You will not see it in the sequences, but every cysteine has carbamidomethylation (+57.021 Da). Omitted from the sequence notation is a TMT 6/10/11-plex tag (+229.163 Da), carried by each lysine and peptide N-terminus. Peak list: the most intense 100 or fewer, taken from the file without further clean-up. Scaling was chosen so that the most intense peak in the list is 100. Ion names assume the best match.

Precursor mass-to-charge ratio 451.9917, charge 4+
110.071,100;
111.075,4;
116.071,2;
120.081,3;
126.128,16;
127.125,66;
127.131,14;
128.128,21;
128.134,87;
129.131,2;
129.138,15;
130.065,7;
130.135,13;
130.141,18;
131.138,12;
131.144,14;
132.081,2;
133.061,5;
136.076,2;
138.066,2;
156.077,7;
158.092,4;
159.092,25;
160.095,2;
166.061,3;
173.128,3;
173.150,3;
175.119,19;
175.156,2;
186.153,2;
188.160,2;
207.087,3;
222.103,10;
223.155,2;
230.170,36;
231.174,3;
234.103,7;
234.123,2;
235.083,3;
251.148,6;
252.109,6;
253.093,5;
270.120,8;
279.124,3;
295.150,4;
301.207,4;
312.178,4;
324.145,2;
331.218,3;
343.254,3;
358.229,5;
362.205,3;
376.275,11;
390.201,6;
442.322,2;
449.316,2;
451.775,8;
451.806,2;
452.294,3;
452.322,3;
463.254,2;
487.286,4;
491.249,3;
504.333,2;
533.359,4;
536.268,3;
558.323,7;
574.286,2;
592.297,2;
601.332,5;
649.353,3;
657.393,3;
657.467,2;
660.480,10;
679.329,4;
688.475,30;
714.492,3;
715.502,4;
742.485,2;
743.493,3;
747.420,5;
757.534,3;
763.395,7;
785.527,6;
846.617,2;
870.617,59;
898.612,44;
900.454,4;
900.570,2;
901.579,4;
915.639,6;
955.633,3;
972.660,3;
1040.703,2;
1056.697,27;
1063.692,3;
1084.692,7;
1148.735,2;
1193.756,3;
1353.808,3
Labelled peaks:
ion	m/z
immonium H	110.071
immonium H isotope	111.075
tag reporter	126.128
tag reporter	127.125
tag reporter	127.131
tag reporter	128.128
tag reporter	128.134
tag reporter	129.131
tag reporter	129.138
tag reporter	130.135
tag reporter	130.141
tag reporter	131.138
tag reporter	131.144
y1-NH3+	158.092
y1+	175.119
tag ion	230.170
tag ion isotope	231.174
y2-NH3+	295.150
y2+	312.178
a1+	362.205
b1+	390.201
a2+	463.254
b2+	491.249
y4+	536.268
b3-H2O+	574.286
b3+	592.297
y5+	649.353
b4+	679.329
y6+	763.395
y7+	900.454
Match: CTTSILHNLSHHR [firm]
Modifications: only the fixed ones; Molecular formula: C73[13C]4H126N25[15N]O22S; Precursor error: +0.6 ppm; Bonds covered: 10 of 12; Protein match: Junction plakoglobin (JUP, P14923); Location: 204-216; Taxon: Homo sapiens; Observed mass: 1803.938 Da; Residues the ladder does not order: S10-H11

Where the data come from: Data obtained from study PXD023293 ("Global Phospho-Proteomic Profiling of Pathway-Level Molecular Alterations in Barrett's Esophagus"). Species sampled: Homo sapiens. Experimental condition: material: esophageal biopsy; multiplexed: Barrett's esophagus, paired adjacent normal and non-Barrett's control biopsies. Digestion was done with trypsin. The data come from Q Exactive HF-X. Fragment peaks have been charge-reduced to 1+ wherever their charge could be determined.